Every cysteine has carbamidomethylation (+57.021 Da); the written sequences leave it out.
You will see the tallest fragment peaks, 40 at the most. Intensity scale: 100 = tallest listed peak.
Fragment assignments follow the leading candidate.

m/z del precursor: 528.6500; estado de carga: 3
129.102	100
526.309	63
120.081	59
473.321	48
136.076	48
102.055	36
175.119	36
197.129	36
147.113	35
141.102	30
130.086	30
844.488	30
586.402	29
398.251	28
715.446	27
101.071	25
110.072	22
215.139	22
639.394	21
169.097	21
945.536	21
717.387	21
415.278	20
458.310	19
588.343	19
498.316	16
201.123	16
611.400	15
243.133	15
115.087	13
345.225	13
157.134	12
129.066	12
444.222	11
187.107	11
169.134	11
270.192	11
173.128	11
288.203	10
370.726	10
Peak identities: {"y1": 147.113, "y4": 473.321, "y5": 586.402, "y6": 715.446, "y7": 844.488, "y8": 945.536, "b2": 270.192, "b3": 398.251, "b4": 526.309, "b5": 639.394, "b6(2+)": 370.726, "y1-H2O": 129.102, "y1-NH3": 130.086, "a4": 498.316, "a5": 611.400, "Q immonium": 101.071, "E immonium": 102.055}
Potential peptides:
* RIQQLTEEIGRLK (90%)
PTMs: none
Molecular formula: C68H122N22O21
Theoretical neutral mass: 1582.9155 Da
Error: +8.0 ppm
Explained intensity: 53%
Cleavages seen: 9 of 12
Protein match: Nucleoprotein TPR (TPR, P12270)
Species: Homo sapiens
Residues whose order the peaks leave open: R1-I2, G10-L12

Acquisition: Sample origin: Homo sapiens. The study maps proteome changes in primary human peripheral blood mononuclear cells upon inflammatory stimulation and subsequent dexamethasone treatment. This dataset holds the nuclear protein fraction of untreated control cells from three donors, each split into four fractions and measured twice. The sample: material: peripheral blood mononuclear cells; treatment: untreated control; extract: nuclear proteins; method: Q Exactive LC-MS/MS. Proteolysis: trypsin. Fragmented by HCD.